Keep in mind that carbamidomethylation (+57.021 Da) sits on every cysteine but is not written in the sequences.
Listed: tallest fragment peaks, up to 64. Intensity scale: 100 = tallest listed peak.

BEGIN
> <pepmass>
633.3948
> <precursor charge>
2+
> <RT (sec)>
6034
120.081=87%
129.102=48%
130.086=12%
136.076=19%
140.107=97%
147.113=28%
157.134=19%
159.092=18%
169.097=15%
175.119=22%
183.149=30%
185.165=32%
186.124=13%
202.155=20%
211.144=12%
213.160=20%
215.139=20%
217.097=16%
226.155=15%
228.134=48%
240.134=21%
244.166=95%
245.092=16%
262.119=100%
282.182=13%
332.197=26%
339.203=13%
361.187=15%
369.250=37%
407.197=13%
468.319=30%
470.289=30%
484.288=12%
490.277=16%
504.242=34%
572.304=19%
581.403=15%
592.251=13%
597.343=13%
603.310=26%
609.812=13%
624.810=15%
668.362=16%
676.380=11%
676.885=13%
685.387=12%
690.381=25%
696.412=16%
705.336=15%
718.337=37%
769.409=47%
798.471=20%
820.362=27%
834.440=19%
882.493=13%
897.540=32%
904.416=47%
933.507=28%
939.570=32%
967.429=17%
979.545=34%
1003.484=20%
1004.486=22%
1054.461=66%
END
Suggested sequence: K(+56.03)K(+56.03)VLLGVGDPK (prob. 90%)
PTMs: propionylation on K1 and propionylation on K2 | Molecular formula: C59H104N14O16 | Monoisotopic mass: 1264.7755 Da | Precursor error: -0.3 ppm | Explained intensity: 23% | Protein's organism: Homo sapiens | Neutral mass: 1264.775 Da
Peak assignments:
y_1-H2O	129.102
y_1-NH3	130.086
y_1	147.113
a_1	157.134
y_2-H2O	226.155
y_2	244.166
b_2	369.250
b_3	468.319
y_6	572.304
b_4	581.403
y_7-NH3	668.362
y_7	685.387
y_8	798.471
y_9	897.540

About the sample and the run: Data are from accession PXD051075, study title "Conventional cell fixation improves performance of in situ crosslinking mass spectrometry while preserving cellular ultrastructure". The study's record names Escherichia coli and Homo sapiens. Experimental condition: strain: A549; material: cells; treatment: 4% formaldehyde fixation; dose: 1 mM labeling reagent; time: 30 min labeling; medium: Ham's F-12K with 10% FBS. Protein cleavage by trypsin. Spectra were recorded on Orbitrap Eclipse using HCD fragmentation.